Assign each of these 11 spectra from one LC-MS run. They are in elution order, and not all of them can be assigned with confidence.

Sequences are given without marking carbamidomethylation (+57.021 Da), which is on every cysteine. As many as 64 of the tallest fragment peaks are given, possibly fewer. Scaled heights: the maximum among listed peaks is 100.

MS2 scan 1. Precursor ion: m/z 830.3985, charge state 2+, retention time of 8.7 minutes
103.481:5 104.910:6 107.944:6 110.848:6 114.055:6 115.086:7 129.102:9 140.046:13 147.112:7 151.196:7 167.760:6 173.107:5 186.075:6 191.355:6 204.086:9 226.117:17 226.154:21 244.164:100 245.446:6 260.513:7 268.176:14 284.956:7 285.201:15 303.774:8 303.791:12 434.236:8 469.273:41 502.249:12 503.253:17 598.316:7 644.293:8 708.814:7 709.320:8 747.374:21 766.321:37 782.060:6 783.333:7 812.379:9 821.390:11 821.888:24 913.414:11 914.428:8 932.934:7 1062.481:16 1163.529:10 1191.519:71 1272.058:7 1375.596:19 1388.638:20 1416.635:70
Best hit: KRPYSDEGEEPQPK
Certainty: 90%
Explained peaks: 147.112 [y1], 244.164 [y2], 469.273 [y4], 598.316 [y5], 913.414 [y8], 1375.596 [y12], 285.201 [b2], 747.374 [b6], 1062.481 [b9], 1191.519 [b10], 1416.635 [b12], 708.814 [b12++], 129.102 [y1-H2O], 226.154 [y2-H2O], 268.176 [b2-NH3], 1163.529 [a10], 1388.638 [a12], 821.390 [parent-H2O++], 821.888 [parent-NH3++], 226.117 [int PQ], 709.320 [b12++ M+1]

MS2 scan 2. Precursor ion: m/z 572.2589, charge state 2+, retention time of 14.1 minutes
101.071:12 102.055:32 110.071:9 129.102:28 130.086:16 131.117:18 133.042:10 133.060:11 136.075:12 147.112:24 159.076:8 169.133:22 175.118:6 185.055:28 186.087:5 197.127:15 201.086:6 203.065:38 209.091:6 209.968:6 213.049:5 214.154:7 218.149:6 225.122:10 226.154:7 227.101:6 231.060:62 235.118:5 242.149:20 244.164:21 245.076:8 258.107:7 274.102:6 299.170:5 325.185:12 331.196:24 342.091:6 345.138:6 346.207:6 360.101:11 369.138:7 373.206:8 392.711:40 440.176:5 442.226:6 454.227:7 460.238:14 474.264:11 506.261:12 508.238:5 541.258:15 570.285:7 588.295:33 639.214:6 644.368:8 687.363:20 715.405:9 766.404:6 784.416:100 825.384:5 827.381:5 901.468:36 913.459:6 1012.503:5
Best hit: DDEPVQESPK
Certainty: 99%
Explained peaks: 147.112 [y1], 244.164 [y2], 331.196 [y3], 460.238 [y4], 588.295 [y5], 687.363 [y6], 784.416 [y7], 392.711 [y7++], 913.459 [y8], 231.060 [b2], 360.101 [b3], 129.102 [y1-H2O], 130.086 [y1-NH3], 226.154 [y2-H2O], 442.226 [y4-H2O], 570.285 [y5-H2O], 766.404 [y7-H2O], 213.049 [b2-H2O], 342.091 [b3-H2O], 203.065 [a2], 169.133 [int PV-CO], 197.127 [int PV], 209.091 [int EP-H2O], 227.101 [int EP], 245.076 [int DE], 258.107 [int QE], 325.185 [int PVQ], 345.138 [int QES], 454.227 [int EPVQ], 541.258 [int PVQES], 101.071 [Imm-Q], 102.055 [Imm-E]

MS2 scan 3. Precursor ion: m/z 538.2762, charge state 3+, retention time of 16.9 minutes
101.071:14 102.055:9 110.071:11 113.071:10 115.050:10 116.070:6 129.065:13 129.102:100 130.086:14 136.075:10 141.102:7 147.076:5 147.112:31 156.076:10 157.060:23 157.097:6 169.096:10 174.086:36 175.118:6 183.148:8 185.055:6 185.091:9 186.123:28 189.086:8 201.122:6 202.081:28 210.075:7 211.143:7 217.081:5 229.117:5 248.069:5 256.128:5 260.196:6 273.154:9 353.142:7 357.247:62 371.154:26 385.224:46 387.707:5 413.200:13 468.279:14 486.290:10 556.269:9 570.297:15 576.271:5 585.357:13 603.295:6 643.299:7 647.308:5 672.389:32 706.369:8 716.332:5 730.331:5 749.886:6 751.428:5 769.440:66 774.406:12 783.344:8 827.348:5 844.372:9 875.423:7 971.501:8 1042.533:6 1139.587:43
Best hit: NSSGKPASDPSVEPLK
Certainty: 99%
Explained peaks: 147.112 [y1], 260.196 [y2], 357.247 [y3], 486.290 [y4], 585.357 [y5], 672.389 [y6], 769.440 [y7], 385.224 [y7++], 971.501 [y9], 1042.533 [y10], 1139.587 [y11], 570.297 [y11++], 706.369 [y14++], 749.886 [y15++], 202.081 [b2], 844.372 [b9], 129.102 [y1-H2O], 130.086 [y1-NH3], 468.279 [y4-H2O], 751.428 [y7-H2O], 185.055 [b2-NH3], 827.348 [b9-NH3], 174.086 [a2], 141.102 [int PA-CO], 157.097 [int PS-CO], 169.096 [int PA], 183.148 [int PL-CO], 185.091 [int PS], 186.123 [int GK], 201.122 [int VE-CO], 211.143 [int PL], 229.117 [int VE], 256.128 [int PAS], 273.154 [int SGK], 371.154 [int PASD], 413.200 [int PSVE], 102.055 [Imm-E]

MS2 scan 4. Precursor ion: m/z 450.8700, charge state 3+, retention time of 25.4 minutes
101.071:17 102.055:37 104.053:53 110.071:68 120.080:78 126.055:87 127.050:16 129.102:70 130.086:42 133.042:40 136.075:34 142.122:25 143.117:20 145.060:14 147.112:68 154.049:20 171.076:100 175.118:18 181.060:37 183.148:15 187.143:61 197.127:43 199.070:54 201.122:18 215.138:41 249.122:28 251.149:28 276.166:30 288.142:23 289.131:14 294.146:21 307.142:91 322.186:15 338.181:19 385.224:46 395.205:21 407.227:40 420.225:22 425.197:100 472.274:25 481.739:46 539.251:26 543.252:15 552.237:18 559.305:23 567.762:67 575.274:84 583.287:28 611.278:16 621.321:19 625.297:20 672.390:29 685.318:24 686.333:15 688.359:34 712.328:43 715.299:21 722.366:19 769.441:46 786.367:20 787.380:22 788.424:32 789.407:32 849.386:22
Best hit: ESGDLHEYICK
Certainty: 99%
Explained peaks: 147.112 [y1], 307.142 [y2], 420.225 [y3], 583.287 [y4], 712.328 [y5], 849.386 [y6], 425.197 [y6++], 481.739 [y7++], 539.251 [y8++], 567.762 [y9++], 611.278 [y10++], 129.102 [y1-H2O], 130.086 [y1-NH3], 289.131 [y2-H2O], 199.070 [b2-H2O], 102.055 [a1], 543.252 [int LHEY], 110.071 [Imm-H], 133.042 [Imm-C(cam)], 136.075 [Imm-Y]

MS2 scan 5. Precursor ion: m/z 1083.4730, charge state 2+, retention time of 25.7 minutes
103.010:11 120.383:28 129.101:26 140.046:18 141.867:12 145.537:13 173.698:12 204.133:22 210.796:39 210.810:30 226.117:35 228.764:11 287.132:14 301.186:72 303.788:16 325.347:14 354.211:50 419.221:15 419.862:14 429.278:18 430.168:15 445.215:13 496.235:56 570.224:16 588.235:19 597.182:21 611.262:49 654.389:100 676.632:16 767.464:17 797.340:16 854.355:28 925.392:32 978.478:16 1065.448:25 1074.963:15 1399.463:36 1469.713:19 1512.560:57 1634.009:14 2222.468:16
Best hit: DNDDHTYSCQYLPQKPGK
Certainty: 90%
Explained peaks: 204.133 [y2], 301.186 [y3], 429.278 [y4], 654.389 [y6], 767.464 [y7], 597.182 [b5], 1399.463 [b11], 1512.560 [b12], 129.101 [y1-H2O], 1074.963 [parent-NH3++], 354.211 [int PQK]

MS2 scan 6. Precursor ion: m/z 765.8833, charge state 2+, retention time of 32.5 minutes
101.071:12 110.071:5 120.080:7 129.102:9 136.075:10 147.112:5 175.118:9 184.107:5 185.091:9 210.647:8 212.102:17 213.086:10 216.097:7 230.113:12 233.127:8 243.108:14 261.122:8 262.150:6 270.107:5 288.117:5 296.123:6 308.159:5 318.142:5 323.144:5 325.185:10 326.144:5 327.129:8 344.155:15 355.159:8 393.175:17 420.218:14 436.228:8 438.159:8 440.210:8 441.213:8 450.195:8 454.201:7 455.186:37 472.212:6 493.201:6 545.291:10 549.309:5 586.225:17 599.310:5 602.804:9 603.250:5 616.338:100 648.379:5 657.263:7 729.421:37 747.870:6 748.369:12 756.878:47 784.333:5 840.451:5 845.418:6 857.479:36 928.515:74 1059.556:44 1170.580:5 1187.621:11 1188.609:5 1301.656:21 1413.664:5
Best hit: QTNQMAQLPVGTSR
Certainty: 99%
Explained peaks: 175.118 [y1], 262.150 [y2], 420.218 [y4], 616.338 [y6], 729.421 [y7], 857.479 [y8], 928.515 [y9], 1059.556 [y10], 1187.621 [y11], 1301.656 [y12], 230.113 [b2], 344.155 [b3], 472.212 [b4], 603.250 [b5], 599.310 [y6-NH3], 840.451 [y8-NH3], 1170.580 [y11-NH3], 212.102 [b2-H2O], 213.086 [b2-NH3], 326.144 [b3-H2O], 327.129 [b3-NH3], 454.201 [b4-H2O], 455.186 [b4-NH3], 586.225 [b5-NH3], 657.263 [b6-NH3], 784.333 [b7-H2O], 101.071 [a1], 756.878 [parent-H2O++], 216.097 [int TN], 243.108 [int NQ]

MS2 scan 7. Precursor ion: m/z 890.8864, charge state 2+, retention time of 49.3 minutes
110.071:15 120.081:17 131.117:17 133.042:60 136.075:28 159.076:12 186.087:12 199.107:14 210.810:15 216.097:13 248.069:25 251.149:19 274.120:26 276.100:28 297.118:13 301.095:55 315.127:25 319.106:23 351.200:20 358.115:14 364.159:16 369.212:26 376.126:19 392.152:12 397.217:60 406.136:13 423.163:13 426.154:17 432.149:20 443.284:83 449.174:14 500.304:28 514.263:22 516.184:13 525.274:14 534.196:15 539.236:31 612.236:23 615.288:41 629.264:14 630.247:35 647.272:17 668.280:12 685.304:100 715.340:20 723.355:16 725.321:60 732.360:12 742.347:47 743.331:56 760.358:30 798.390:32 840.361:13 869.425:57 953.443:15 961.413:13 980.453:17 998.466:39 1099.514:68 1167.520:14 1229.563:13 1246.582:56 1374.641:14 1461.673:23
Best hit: none found

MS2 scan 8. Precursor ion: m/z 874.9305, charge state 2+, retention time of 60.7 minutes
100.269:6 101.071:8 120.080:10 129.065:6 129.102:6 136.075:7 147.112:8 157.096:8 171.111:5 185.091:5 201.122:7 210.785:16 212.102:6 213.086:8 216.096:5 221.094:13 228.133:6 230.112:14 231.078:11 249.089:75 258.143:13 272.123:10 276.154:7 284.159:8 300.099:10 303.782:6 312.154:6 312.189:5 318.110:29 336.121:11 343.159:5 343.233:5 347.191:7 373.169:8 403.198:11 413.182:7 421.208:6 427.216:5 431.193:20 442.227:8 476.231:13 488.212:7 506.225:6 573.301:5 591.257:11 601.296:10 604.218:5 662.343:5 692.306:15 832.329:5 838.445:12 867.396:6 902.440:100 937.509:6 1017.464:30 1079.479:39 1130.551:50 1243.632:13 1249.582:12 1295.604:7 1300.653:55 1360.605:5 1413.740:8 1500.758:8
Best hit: M(ox)TSIGILEPLTDEADK
Certainty: 90%
Explained peaks: 147.112 [y1], 1017.464 [y9], 1130.551 [y10], 1243.632 [y11], 1300.653 [y12], 1413.740 [y13], 1500.758 [y14], 249.089 [b2], 336.121 [b3], 506.225 [b5], 129.102 [y1-H2O], 185.091 [b2-CH4SO], 231.078 [b2-H2O], 272.123 [b3-CH4SO], 318.110 [b3-H2O], 431.193 [b4-H2O], 442.227 [b5-CH4SO], 488.212 [b5-H2O], 601.296 [b6-H2O], 221.094 [a2], 171.111 [int IG], 201.122 [int SI], 258.143 [int SIG], 312.189 [int PLT], 427.216 [int PLTD]

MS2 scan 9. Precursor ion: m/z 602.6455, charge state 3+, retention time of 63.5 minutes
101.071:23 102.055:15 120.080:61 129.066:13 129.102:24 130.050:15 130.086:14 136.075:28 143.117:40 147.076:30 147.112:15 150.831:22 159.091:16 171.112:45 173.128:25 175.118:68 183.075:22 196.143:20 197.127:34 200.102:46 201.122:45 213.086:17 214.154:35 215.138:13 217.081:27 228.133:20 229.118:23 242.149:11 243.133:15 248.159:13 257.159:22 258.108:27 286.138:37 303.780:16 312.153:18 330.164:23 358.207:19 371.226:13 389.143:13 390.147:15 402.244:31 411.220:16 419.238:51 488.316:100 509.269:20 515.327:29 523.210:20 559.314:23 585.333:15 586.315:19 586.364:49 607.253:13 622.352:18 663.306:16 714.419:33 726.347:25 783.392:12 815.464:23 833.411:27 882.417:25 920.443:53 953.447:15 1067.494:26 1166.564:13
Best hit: QILGDIVNAFKDDETK
Certainty: 99%
Explained peaks: 147.112 [y1], 248.159 [y2], 607.253 [y5], 882.417 [y7], 953.447 [y8], 1067.494 [y9], 1166.564 [y10], 726.347 [y13++], 242.149 [b2], 129.102 [y1-H2O], 130.086 [y1-NH3], 509.269 [b5-H2O], 622.352 [b6-H2O], 101.071 [a1], 214.154 [a2], 102.055 [Imm-E], 120.080 [Imm-F]

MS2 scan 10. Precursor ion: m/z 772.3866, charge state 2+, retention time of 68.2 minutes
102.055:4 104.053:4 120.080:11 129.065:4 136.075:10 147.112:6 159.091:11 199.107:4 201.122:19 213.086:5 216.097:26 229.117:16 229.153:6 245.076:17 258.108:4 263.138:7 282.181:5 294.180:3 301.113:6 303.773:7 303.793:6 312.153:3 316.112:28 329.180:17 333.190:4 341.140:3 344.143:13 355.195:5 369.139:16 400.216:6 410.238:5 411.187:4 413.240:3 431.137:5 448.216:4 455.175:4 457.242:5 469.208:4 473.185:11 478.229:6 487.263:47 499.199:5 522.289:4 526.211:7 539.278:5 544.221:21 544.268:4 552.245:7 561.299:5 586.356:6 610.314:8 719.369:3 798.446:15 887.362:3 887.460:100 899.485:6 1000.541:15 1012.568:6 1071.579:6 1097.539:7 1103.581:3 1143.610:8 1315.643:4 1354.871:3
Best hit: DLDEAIPALQEAMK
Certainty: 98%
Explained peaks: 147.112 [y1], 478.229 [y4], 719.369 [y6], 887.460 [y8], 1000.541 [y9], 1071.579 [y10], 1315.643 [y12], 229.117 [b2], 344.143 [b3], 473.185 [b4], 544.221 [b5], 455.175 [b4-H2O], 526.211 [b5-H2O], 201.122 [a2], 282.181 [int AIP], 316.112 [int DEA], 410.238 [int PALQ], 539.278 [int PALQE], 610.314 [int PALQEA], 102.055 [Imm-E], 104.053 [Imm-M]

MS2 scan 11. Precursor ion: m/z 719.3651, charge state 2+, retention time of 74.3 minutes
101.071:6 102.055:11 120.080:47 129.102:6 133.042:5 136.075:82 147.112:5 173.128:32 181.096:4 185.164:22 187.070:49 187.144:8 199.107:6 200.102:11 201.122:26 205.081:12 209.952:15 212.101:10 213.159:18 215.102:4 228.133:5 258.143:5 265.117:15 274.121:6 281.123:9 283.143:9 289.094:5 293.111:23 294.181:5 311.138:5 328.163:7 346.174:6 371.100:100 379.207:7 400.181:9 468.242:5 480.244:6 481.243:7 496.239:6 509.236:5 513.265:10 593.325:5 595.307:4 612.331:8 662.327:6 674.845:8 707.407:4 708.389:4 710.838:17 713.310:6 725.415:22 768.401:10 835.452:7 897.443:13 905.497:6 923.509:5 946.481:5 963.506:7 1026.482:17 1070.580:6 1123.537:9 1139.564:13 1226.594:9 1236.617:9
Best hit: VILGDNLPTFYEG
Certainty: 99%
Explained peaks: 205.081 [y2], 713.310 [y6], 213.159 [b2], 612.331 [b6], 725.415 [b7], 923.509 [b9], 1070.580 [b10], 187.070 [y2-H2O], 595.307 [b6-NH3], 707.407 [b7-H2O], 708.389 [b7-NH3], 905.497 [b9-H2O], 185.164 [a2], 328.163 [int PTF-H2O], 346.174 [int PTF], 400.181 [int LGDN], 509.236 [int PTFY], 102.055 [Imm-E], 120.080 [Imm-F], 136.075 [Imm-Y]

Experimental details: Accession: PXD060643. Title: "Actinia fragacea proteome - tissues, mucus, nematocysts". Organism: Actinia fragacea. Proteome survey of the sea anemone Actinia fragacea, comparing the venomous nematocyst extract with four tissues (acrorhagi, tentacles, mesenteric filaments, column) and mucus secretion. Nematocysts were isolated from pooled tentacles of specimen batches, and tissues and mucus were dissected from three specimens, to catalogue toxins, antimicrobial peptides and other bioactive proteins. Recorded for this sample: extract: SDT buffer protein extract, trypsin digest. Enzymatic digestion was performed using trypsin. Mass spectrometer: Q Exactive HF. Fragmentation method: HCD.